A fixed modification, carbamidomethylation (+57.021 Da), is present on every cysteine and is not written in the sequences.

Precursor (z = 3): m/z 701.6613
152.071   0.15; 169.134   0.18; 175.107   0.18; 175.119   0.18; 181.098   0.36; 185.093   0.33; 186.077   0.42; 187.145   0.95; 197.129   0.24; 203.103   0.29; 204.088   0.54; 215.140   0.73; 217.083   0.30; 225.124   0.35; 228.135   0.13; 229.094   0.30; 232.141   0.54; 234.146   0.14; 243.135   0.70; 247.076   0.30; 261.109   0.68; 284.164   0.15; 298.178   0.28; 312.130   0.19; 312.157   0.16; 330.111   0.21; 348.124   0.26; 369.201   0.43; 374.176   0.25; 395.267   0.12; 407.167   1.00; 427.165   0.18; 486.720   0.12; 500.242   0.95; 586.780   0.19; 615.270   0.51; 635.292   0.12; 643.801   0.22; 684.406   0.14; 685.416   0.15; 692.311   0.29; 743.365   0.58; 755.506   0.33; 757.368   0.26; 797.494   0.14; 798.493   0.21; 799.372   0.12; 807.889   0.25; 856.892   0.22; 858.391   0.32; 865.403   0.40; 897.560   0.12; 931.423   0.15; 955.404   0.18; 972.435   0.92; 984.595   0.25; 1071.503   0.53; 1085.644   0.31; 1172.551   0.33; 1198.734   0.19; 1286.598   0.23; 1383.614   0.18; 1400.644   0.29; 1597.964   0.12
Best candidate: (fo)-TLMDTINNTVNDKDMHGR
Conf.: 0.90
Matched intensity: 59%
Order not fixed by the main ion series: T1-L2
Interpreted peaks: y1 = 175.12; y2 = 232.14; y3 = 369.20; y4 = 500.24; y5 = 615.27; y6 = 743.37; y7 = 858.39; y8 = 972.44; y8^2+ = 486.72; y9 = 1071.50; y10 = 1172.55; y10^2+ = 586.78; y11 = 1286.60; y11^2+ = 643.80; y12 = 1400.64; y13^2+ = 757.37; y14^2+ = 807.89; y15^2+ = 865.40; b2 = 243.14; b3 = 374.18; b8 = 931.42; y8-NH3 = 955.40; y11-NH3^2+ = 635.29; y12-NH3 = 1383.61; y12-NH3^2+ = 692.31; y15-NH3^2+ = 856.89; b2-H2O = 225.12; b7-H2O = 799.37; a2 = 215.14; int DT = 217.08; int IN = 228.14; int NN = 229.09; int MD = 247.08; int MDT-H2O = 330.11; int MDT = 348.12

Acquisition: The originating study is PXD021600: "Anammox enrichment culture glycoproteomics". Species in the dataset: Candidatus Kuenenia stuttgartensis and Candidatus Brocadia sapporoensis. Sample conditions: material: enrichment culture biomass. The digest was prepared with trypsin. Fragmentation was carried out by HCD, with Q Exactive as the instrument.